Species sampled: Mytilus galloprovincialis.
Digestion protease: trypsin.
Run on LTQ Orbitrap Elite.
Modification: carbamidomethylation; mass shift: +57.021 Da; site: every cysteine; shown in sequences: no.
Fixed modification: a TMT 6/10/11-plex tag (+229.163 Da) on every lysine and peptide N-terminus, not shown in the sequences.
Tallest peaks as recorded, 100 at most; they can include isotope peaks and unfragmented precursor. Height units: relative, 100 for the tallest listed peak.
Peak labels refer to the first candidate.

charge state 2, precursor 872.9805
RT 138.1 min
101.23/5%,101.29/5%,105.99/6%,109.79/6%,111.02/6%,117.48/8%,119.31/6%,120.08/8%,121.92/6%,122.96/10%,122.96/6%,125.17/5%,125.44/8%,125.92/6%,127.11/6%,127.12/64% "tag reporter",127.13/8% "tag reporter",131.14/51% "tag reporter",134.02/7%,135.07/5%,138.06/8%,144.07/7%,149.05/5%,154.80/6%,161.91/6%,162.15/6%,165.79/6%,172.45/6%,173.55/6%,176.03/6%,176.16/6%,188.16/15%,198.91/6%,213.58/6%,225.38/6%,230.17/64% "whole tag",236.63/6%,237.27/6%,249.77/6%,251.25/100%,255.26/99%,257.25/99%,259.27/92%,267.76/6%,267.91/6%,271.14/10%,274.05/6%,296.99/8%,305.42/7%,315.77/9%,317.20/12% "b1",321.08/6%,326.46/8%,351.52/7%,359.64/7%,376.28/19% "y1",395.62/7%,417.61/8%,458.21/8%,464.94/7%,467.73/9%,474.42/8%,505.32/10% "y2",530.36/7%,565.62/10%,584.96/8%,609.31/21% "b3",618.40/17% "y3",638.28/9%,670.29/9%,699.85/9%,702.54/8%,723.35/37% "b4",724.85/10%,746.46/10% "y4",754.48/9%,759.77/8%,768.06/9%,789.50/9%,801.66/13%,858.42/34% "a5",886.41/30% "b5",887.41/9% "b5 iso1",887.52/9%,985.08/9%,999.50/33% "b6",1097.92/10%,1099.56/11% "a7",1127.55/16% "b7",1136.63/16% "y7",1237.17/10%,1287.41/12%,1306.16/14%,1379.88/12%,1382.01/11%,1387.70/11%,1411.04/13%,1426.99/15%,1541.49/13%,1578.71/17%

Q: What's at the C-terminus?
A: That is lysine (K).

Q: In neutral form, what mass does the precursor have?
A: 1743.946 Da. Working: subtract the proton mass 1.00728 from the m/z, then multiply by 2.

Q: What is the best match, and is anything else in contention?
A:
- SYENYLQLEK (confidence 0.99)